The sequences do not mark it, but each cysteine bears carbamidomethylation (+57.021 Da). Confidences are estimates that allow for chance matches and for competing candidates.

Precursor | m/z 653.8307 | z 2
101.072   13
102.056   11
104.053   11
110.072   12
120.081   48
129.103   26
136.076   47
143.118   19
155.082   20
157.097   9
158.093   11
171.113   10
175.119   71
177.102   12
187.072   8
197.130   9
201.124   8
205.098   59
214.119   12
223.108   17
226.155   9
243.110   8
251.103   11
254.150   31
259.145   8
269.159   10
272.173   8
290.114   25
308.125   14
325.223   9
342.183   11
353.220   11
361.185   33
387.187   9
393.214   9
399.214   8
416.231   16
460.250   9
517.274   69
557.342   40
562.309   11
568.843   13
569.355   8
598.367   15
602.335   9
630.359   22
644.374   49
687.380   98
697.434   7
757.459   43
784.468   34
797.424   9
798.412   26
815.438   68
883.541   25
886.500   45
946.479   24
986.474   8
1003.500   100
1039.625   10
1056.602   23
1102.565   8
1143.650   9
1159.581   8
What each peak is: 175.119 is y1, 460.250 is y4, 517.274 is y5, 630.359 is y6, 687.380 is y7, 815.438 is y8, 1003.500 is y10, 1102.565 is y11, 1159.581 is y12, 205.098 is b2, 361.185 is b4, 946.479 is b10, 158.093 is y1-NH3, 797.424 is y8-H2O, 798.412 is y8-NH3, 399.214 is y8-H2O^2+, 986.474 is y10-NH3, 177.102 is a2, 129.103 is GV-CO internal, 143.118 is GI-CO internal, 157.097 is GV internal, 171.113 is GI internal, 187.072 is AD internal, 214.119 is GVG internal, 101.072 is Q immonium, 104.053 is M immonium, 120.081 is F immonium
Peptide call: FGVGMQGIGVADR (high, 99%)
Modified residues: none
Calculated monoisotopic mass: 1305.6500 Da
Intensity explained: 55%
Backbone bonds with an ion: 11 of 12
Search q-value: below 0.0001
Residues the ladder does not order: A11-D12

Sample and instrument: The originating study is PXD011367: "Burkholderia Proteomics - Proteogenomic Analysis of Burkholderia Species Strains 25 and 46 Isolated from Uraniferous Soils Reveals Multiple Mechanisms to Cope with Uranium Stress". The specimen is from Burkholderia sp. H5.7(2011). Sample details: strain: SRS-46; genome: SAMN08567954; material: cells; treatment: untreated (no uranium); dose: 0 µM uranium; time: 1 day; medium: 4 M medium with 0.04% yeast extract. Protease for the digest: trypsin. Data acquired on Q Exactive.